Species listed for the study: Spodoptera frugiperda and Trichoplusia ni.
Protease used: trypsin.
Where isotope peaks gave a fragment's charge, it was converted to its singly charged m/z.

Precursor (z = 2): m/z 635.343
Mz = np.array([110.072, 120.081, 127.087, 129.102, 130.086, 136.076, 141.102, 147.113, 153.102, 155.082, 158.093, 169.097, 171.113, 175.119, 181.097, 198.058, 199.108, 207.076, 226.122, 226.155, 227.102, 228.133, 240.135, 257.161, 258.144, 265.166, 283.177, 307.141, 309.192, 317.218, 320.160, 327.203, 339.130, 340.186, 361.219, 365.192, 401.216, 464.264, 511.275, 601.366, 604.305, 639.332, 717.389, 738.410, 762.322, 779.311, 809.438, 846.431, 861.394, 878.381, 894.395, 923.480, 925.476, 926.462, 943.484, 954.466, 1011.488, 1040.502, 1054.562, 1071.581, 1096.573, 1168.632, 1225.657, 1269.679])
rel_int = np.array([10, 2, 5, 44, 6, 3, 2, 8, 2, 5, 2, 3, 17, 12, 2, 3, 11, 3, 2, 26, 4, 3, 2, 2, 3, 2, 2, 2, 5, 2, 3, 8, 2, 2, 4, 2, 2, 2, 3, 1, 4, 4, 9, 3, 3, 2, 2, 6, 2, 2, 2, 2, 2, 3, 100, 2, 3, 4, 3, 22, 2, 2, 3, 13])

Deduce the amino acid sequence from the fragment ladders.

Charge 2+ and m/z 635.343 put the neutral mass of the precursor at 1268.671 Da.

Here is the y series, read from the C-terminus and starting from water plus a proton (19.018):
y1 175.119: +156.101 = R
y3 361.219: +186.100 = a gap that fits S + V (order open)
y5 604.305: +243.086 = a gap that fits D + Q, or E + N, or G + W (order open)
y6 717.389: +113.084 = L/I
y7 846.431: +129.042 = E
y8 943.484: +97.053 = P
y9 1071.581: +128.097 = K
y10 1168.632: +97.051 = P
What is left from the last y ion to MH+: 101.05 = T

With a proton (1.007) as the starting point, the b ladder from the N-terminus reads:
b2 199.108: +198.101 = a gap that fits P + T (order open)
b3 327.203: +128.095 = K

Putting the steps together: TPKPEL<gap 243.086><gap 186.100>R. This is not a full sequence. L = Leu or Ile.

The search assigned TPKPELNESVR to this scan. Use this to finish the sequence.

243.086: NE, 243.086 by calculation
186.100: SV, 186.100 by calculation
Calculated mass 1268.672 Da; observed 1268.671 Da.

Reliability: 0.99
Annotated peaks: 158.093 y1-NH3, 171.113 a2, 175.119 y1, 181.097 b2-H2O, 199.108 b2, 226.155 int. PK, 227.102 int. PE, 228.133 int. LN, 257.161 y2-NH3, 309.192 b3-H2O, 327.203 b3, 340.186 int. PEL, 361.219 y3, 604.305 y5, 717.389 y6, 846.431 y7, 925.476 y8-H2O, 926.462 y8-NH3, 943.484 y8, 1054.562 y9-NH3, 1071.581 y9, 1168.632 y10, 1269.679 p